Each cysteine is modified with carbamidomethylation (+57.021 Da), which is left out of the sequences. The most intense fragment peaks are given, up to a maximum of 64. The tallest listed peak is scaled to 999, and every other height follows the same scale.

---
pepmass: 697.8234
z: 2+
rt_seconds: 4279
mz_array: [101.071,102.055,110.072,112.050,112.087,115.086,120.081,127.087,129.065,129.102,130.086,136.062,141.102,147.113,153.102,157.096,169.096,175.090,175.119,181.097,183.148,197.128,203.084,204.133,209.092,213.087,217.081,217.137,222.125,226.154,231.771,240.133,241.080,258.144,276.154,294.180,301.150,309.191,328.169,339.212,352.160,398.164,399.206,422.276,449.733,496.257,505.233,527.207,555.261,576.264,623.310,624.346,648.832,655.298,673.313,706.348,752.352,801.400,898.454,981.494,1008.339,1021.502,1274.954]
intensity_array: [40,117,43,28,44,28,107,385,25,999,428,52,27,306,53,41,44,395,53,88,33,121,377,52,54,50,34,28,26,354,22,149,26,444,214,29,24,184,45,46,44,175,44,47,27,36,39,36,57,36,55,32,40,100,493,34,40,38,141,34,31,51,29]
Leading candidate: AMLT(+79.97)PKPAGGDEK
Match probability: 99%
Other contenders: none close
PTMs: phosphorylation on T4
Theoretical neutral mass: 1393.6313 Da
Mass error: +0.7 ppm
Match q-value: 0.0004
Neutral mass: 1393.632 Da
Stretches of unproven order: A1-M2, L3-T4, A8-D11
Assignments: 101.071: AG-CO internal, 102.055: E immonium, 129.065: AG internal, 129.102: y1-H2O, 130.086: y1-NH3, 141.102: PA-CO internal, 147.113: y1, 169.096: PA internal, 175.090: a2, 203.084: b2, 226.154: PK internal, 258.144: y2-H2O, 276.154: y2, 398.164: PAGGD internal, 399.206: b4-H3PO4, 449.733: y9++, 496.257: b5-H3PO4, 527.207: PAGGDE internal, 576.264: y6, 624.346: b6-H3PO4, 648.832: prec-H3PO4++, 655.298: y7-H2O, 673.313: y7, 801.400: y8, 898.454: y9, 981.494: y10-H3PO4, 1021.502: b11-H3PO4

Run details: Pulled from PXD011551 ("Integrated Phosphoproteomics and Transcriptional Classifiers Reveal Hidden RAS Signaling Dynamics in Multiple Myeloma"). organism=Homo sapiens. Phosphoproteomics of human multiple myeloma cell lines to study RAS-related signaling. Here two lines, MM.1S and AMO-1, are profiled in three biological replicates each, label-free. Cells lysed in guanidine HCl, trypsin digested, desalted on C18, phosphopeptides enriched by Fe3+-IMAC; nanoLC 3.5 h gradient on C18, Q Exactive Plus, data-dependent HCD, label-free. Recorded for this sample: health: multiple myeloma; strain: MM.1S; extract: phosphopeptide enrichment (Fe3+-IMAC). Digest: trypsin. For these measurements the instrument was Q Exactive Plus and fragmentation was done by HCD.